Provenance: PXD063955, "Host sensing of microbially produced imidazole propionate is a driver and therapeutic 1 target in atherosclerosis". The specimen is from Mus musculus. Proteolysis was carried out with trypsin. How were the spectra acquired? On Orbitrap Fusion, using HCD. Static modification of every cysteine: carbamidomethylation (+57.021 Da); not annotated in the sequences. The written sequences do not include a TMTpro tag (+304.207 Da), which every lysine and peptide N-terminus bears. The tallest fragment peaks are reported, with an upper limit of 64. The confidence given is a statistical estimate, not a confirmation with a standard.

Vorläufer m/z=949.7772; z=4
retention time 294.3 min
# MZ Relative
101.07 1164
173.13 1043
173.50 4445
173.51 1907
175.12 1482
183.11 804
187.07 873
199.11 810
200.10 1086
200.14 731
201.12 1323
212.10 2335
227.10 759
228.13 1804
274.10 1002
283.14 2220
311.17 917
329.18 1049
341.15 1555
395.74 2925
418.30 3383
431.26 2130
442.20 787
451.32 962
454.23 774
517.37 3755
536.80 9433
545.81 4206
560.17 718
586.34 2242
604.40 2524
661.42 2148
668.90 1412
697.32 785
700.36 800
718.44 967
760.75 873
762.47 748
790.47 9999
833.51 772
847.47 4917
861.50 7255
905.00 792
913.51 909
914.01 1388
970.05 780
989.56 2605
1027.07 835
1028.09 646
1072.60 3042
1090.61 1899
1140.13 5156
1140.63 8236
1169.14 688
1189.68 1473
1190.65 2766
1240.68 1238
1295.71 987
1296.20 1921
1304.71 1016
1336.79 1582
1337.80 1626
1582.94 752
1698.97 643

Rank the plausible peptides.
{"IVSGEAQTVQVTPENLQDFVGKPVFTVER": "firm, 99%"}

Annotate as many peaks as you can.
immonium Q 101.07; int(TV-28) 173.13; y1 175.12; int(TV-18) 183.11; int(GE) 187.07; int(TP) 199.11; int(AQ) 200.10; int(VQ-28) 200.14; int(TV) 201.12; int(PE) 227.10; int(VQ) 228.13; int(SGE) 274.10; int(QTV-18) 311.17; int(QTV) 329.18; int(PEN) 341.15; b1 418.30; int(TPEN) 442.20; int(PENL) 454.23; b2 517.37; b3 604.40; b4 661.42; y9^2 668.90; int(PENLQD) 697.32; y10^2 718.44; a5 762.47; b5 790.47; a6 833.51; y7 847.47; b6 861.50; y13-17^2 905.00; y13^2 913.51; y13^2 13C 914.01; y14^2 970.05; b7 989.56; y15^2 1027.07; b8-18 1072.60; b8 1090.61; y17^2 1140.13; y17^2 13C 1140.63; b9 1189.68; y18^2 1190.65; y20-17^2 1295.71; y20-17^2 13C 1296.20; y9 1336.79; y9 13C 1337.80; y11 1582.94

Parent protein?
Lon protease homolog, mitochondrial (Lonp1, Q8CGK3), residues 716 to 744.